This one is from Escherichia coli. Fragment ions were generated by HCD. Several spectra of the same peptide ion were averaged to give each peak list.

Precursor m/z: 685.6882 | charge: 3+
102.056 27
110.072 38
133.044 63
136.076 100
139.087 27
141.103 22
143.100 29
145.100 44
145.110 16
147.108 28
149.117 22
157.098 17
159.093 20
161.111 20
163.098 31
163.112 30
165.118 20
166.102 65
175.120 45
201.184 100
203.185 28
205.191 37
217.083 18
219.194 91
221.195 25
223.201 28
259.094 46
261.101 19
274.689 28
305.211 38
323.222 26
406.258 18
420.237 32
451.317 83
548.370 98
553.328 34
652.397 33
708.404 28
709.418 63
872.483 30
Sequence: (itraq8)-TFVGYC(cam)SEVC(cam)PK(itraq8)
Match confidence: very strong
Other candidates: -
PTMs: an iTRAQ 8-plex tag on the N-terminus, carbamidomethylation on C6, carbamidomethylation on C10 and an iTRAQ 8-plex tag on K12
Formula: C77[13C]14H143N21[15N]2O26S2
Calculated monoisotopic mass: 2054.0426 Da
Cleavages seen: 8 of 11
Taxon: Escherichia coli
Residues the ladder does not order: C6-V9
Annotation: 451.317 = y1; 548.370 = y2; 274.689 = y2++; 708.404 = y3; 406.258 = b1; 553.328 = b2; 652.397 = b3; 709.418 = b4; 872.483 = b5; 102.056 = immonium E; 133.044 = immonium C(cam); 136.076 = immonium Y; 305.211 = cleaved tag